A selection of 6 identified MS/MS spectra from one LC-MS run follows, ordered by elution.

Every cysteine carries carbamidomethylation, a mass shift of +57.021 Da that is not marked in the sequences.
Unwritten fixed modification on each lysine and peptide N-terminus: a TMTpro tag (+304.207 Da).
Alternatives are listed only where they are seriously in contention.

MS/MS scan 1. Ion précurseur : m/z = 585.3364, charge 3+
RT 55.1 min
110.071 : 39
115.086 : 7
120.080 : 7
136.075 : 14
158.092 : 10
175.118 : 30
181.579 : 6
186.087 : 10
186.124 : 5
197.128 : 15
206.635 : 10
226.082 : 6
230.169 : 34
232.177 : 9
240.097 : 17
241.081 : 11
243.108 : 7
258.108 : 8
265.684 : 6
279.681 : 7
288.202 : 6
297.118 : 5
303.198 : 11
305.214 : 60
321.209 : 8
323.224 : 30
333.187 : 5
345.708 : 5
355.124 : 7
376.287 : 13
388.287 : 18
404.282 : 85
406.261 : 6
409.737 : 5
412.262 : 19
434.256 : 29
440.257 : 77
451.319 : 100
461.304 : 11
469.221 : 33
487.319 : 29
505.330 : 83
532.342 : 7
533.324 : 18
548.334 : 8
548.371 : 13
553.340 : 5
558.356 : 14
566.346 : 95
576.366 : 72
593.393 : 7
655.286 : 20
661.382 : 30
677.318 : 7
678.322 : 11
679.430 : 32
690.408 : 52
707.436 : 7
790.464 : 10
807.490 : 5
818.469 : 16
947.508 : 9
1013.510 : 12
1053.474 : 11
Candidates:
1) VTANQEQIDK (firm)
Calculated mass: 1752.9867 Da | Source protein: X-ray repair cross-complementing protein 6 (Xrcc6, P23475)
Ions assigned: 158.092 is int. AN-CO | 186.087 is int. AN | 240.097 is int. QE-H2O | 243.108 is int. NQ | 258.108 is int. QE | 305.214 is cleaved tag | 376.287 is a(1) | 404.282 is b(1) | 451.319 is y(1) | 487.319 is b(2)-H2O | 505.330 is b(2) | 548.334 is y(2)-H2O | 548.371 is a(3) | 558.356 is b(3)-H2O | 566.346 is y(2) | 576.366 is b(3) | 679.430 is y(3) | 690.408 is b(4) | 790.464 is y(4)-NH3 | 807.490 is y(4) | 818.469 is b(5) | 947.508 is b(6)

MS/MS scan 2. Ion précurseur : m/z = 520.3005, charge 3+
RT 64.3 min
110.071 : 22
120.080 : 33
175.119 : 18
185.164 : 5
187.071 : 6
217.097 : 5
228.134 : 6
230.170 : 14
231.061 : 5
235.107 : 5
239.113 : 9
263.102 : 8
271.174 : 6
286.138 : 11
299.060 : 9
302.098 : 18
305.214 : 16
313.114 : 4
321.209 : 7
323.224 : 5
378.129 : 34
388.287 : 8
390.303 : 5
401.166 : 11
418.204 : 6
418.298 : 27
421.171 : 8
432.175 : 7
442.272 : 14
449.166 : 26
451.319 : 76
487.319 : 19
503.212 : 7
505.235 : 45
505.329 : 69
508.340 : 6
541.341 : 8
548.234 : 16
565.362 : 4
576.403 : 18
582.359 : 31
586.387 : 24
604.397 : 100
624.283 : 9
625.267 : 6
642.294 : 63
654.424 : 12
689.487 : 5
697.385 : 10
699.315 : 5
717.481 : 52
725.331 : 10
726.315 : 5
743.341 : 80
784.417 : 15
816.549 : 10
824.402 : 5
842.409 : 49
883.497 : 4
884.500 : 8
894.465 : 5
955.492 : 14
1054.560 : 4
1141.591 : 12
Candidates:
1) LSVIVTHSNER (firm)
Calculated mass: 1557.8799 Da | Source protein: BAG family molecular chaperone regulator 1 (Bag1, Q60739)
Ions assigned: 110.071 is immonium H | 175.119 is y(1) | 239.113 is int. TH | 305.214 is cleaved tag | 390.303 is a(1) | 418.204 is y(3) | 418.298 is b(1) | 487.319 is b(2)-H2O | 505.235 is y(4) | 505.329 is b(2) | 576.403 is a(3) | 586.387 is b(3)-H2O | 604.397 is b(3) | 624.283 is y(5)-H2O | 625.267 is y(5)-NH3 | 642.294 is y(5) | 689.487 is a(4) | 717.481 is b(4) | 725.331 is y(6)-H2O | 726.315 is y(6)-NH3 | 743.341 is y(6) | 816.549 is b(5) | 824.402 is y(7)-H2O | 842.409 is y(7) | 955.492 is y(8) | 1054.560 is y(9) | 1141.591 is y(10)

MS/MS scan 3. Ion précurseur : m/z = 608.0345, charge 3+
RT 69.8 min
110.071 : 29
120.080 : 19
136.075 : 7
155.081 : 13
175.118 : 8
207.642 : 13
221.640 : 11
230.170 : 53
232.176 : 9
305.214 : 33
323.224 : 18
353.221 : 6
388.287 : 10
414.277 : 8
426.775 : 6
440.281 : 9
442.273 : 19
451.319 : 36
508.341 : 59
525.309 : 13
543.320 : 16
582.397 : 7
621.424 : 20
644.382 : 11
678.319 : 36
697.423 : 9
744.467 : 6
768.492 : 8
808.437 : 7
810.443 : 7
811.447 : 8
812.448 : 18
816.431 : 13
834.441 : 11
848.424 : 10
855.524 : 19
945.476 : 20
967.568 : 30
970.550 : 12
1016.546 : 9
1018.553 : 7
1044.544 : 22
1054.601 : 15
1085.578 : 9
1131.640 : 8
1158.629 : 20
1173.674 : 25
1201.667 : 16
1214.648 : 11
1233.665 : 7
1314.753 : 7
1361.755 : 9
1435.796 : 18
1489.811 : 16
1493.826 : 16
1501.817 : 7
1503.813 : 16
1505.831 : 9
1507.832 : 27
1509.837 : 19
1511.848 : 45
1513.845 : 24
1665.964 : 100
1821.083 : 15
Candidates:
1) KDDSFLGK (firm)
Calculated mass: 1821.0818 Da | Source protein: Alpha-parvin (Parva, Q9EPC1)
Ions assigned: 120.080 is immonium F | 305.214 is cleaved tag | 426.775 is b(2)^2 | 451.319 is y(1) | 508.341 is y(2) | 621.424 is y(3) | 768.492 is y(4) | 855.524 is y(5) | 967.568 is b(3) | 970.550 is y(6) | 1054.601 is b(4) | 1085.578 is y(7) | 1173.674 is a(5) | 1201.667 is b(5) | 1314.753 is b(6)

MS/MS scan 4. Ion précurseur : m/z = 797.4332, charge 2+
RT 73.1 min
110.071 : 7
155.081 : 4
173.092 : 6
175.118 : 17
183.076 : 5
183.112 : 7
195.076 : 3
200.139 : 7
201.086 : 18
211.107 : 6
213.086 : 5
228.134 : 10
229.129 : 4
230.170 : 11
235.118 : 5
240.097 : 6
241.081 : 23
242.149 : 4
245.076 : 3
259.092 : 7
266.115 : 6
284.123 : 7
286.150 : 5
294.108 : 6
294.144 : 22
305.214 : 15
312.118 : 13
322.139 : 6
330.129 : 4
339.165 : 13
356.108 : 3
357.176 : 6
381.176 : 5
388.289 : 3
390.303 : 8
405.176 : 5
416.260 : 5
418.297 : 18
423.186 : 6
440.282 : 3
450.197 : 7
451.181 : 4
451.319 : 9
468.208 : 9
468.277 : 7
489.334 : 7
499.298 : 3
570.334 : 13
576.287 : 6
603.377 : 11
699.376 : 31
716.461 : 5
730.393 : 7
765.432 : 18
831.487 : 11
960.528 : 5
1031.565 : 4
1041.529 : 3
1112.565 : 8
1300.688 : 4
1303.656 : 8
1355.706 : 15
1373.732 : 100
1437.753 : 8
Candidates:
1) LANIDEAM(ox)LQR (firm)
Calculated mass: 1592.8517 Da | Source protein: Arginine--tRNA ligase, cytoplasmic (Rars1, Q9D0I9)
Ions assigned: 175.118 is y(1) | 286.150 is y(2)-NH3 | 305.214 is cleaved tag | 390.303 is a(1) | 416.260 is y(3) | 418.297 is b(1) | 489.334 is b(2) | 499.298 is y(4)-CH4SO | 570.334 is y(5)-CH4SO | 603.377 is b(3) | 699.376 is y(6)-CH4SO | 716.461 is b(4) | 765.432 is prec-CH4SO^2 | 831.487 is b(5) | 960.528 is b(6) | 1031.565 is b(7) | 1041.529 is y(9)-CH4SO | 1112.565 is y(10)-CH4SO

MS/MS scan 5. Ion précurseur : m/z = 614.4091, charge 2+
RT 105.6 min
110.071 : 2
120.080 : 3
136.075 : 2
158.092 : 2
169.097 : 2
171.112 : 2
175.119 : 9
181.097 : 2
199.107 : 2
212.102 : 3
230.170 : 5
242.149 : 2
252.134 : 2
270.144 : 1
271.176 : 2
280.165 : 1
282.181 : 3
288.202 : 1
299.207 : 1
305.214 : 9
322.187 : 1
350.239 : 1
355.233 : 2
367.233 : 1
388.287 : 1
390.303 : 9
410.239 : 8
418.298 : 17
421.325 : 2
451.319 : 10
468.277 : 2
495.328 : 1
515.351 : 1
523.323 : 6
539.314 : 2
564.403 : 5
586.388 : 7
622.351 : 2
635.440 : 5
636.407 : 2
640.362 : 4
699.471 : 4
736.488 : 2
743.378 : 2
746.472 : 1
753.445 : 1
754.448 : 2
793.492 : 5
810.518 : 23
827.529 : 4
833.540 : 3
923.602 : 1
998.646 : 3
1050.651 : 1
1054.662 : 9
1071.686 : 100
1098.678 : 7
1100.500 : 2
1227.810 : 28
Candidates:
1) IPALQILR (firm)
Calculated mass: 1226.8035 Da | Source protein: Small ribosomal subunit protein mS39 (Ptcd3, Q14C51)
Ions assigned: 158.092 is y(1)-NH3 | 175.119 is y(1) | 271.176 is y(2)-NH3 | 282.181 is int. PAL | 288.202 is y(2) | 305.214 is cleaved tag | 355.233 is int. LQI | 390.303 is a(1) | 410.239 is int. PALQ | 418.298 is b(1) | 515.351 is b(2) | 523.323 is int. PALQI | 586.388 is b(3) | 636.407 is int. PALQIL | 699.471 is b(4) | 793.492 is y(7)-NH3 | 810.518 is y(7) | 827.529 is b(5) | 1227.810 is prec

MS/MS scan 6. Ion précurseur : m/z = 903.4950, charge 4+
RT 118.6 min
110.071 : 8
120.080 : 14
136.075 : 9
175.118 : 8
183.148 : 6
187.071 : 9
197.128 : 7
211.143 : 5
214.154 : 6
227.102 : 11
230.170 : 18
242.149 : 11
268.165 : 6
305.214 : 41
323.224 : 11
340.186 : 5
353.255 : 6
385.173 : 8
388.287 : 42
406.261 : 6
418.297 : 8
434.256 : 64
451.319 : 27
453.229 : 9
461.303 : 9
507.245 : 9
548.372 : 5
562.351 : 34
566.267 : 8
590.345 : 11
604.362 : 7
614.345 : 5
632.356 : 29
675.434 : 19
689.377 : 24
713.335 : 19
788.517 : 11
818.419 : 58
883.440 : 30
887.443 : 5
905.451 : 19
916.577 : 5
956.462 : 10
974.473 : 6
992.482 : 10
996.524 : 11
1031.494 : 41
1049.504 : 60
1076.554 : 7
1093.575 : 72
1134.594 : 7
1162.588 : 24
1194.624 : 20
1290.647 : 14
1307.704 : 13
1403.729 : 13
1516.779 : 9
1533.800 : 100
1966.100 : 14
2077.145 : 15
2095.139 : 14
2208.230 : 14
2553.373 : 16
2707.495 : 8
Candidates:
1) EPTGESSGLQLLEKPELTPLGIFYNNR (firm)
Calculated mass: 3609.9540 Da | Source protein: Cell surface hyaluronidase (Cemip2, Q5FWI3)
Ions assigned: 120.080 is immonium F | 136.075 is immonium Y | 175.118 is y(1) | 183.148 is int. PL-CO | 187.071 is int. GE | 211.143 is int. PL | 214.154 is int. LQ-CO | 227.102 is int. PE | 242.149 is int. LQ | 268.165 is int. PLG | 305.214 is cleaved tag | 340.186 is int. PEL | 385.173 is int. PTGE | 406.261 is a(1) | 434.256 is b(1) | 562.351 is int. EK | 566.267 is y(4) | 604.362 is a(3) | 614.345 is b(3)-H2O | 632.356 is b(3) | 675.434 is int. LEK | 689.377 is b(4) | 713.335 is y(5) | 788.517 is int. LLEK | 818.419 is b(5) | 883.440 is y(7) | 887.443 is b(6)-H2O | 905.451 is b(6) | 974.473 is b(7)-H2O | 992.482 is b(7) | 996.524 is y(8) | 1031.494 is b(8)-H2O | 1049.504 is b(8) | 1076.554 is y(9)-NH3 | 1093.575 is y(9) | 1134.594 is a(9) | 1162.588 is b(9) | 1194.624 is y(10) | 1290.647 is b(10) | 1307.704 is y(11) | 1403.729 is b(11) | 1516.779 is y(13)-NH3 | 1533.800 is y(13) | 1966.100 is y(14) | 2077.145 is y(15)-H2O | 2095.139 is y(15) | 2208.230 is y(16)

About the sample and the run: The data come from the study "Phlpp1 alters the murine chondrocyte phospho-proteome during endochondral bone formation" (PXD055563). Sample: Mus musculus. Sample details: material: chondrocytes; extract: total protein (unenriched); fraction: 11. The peptides result from digestion with trypsin. The instrument in this experiment was Orbitrap Fusion Lumos.